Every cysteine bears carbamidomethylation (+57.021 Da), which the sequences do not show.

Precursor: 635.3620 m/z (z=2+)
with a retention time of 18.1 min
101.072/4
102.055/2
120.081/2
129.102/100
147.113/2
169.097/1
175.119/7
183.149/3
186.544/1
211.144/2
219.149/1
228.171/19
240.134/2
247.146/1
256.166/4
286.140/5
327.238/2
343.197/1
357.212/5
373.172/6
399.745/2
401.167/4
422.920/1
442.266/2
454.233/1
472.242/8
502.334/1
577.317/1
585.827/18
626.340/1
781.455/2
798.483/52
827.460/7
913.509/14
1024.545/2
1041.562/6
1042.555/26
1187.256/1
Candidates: {"VKEDPQATLIR": "99%"}
Mods: none | Chemical formula: C55H96N16O18 | Calculated mass: 1268.7089 Da | Share of listed intensity explained: 54% | Bonds covered: 6 of 10 | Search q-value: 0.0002 | Taxon: Myxococcus xanthus
Interpreted peaks: 101.072: Q immonium, 102.055: E immonium, 175.119: y1, 211.144: b2-NH3, 228.171: b2, 357.212: b3, 373.172: int KED, 399.745: y7++, 454.233: b4-H2O, 472.242: b4, 502.334: y4, 577.317: y10-NH3++, 585.827: y10++, 781.455: y7-NH3, 798.483: y7, 913.509: y8, 1024.545: y9-H2O, 1042.555: y9

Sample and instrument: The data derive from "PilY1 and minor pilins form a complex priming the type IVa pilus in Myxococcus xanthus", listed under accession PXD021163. Taxonomy: Myxococcus xanthus DK 1622. Sample details: strain: DK1622 derivative. The proteins underwent trypsin digestion. The measurements were made on Q Exactive.